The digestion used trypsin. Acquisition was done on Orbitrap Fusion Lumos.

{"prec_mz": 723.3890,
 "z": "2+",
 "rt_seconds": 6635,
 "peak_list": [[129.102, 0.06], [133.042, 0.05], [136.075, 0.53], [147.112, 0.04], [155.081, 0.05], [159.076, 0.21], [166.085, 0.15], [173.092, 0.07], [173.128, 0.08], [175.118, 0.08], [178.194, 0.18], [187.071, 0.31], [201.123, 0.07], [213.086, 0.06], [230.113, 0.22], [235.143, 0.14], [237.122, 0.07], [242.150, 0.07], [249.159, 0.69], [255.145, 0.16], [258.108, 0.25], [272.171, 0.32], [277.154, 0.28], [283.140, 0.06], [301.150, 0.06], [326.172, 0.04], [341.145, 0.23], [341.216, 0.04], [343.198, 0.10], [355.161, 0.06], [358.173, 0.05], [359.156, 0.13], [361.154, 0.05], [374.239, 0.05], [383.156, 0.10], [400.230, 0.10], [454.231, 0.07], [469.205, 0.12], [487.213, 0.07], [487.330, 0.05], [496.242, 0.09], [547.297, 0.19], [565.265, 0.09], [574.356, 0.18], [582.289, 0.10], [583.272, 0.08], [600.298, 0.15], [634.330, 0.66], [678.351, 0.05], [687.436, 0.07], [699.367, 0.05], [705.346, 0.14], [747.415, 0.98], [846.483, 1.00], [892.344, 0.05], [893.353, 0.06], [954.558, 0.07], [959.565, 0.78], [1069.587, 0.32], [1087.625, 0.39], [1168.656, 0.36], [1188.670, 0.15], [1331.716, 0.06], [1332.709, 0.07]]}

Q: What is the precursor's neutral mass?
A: Neutral mass = 2 × (m/z − 1.00728) = 1444.763 Da.

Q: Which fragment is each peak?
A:
846.483 y7
747.415 y6
959.565 y8
634.330 y5
1087.625 y9
272.171 y2
187.071 b2
258.108 b3
341.145 b4-H2O
230.113 a3
159.076 a2
547.297 y4
255.145 y2-NH3
1188.670 y10
600.298 b6
359.156 b4
469.205 b5-H2O
343.198 internal TQL
400.230 y3
582.289 b6-H2O
173.128 internal LS-CO
583.272 b6-NH3
175.118 y1
173.092 internal AT
201.123 internal LS
242.150 internal QL
487.213 b5
283.140 internal ATQ-H2O
301.150 internal ATQ
155.081 internal AT-H2O
699.367 b7
341.216 internal QLV

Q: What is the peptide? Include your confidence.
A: DAATQLVLSFQPR [0.99]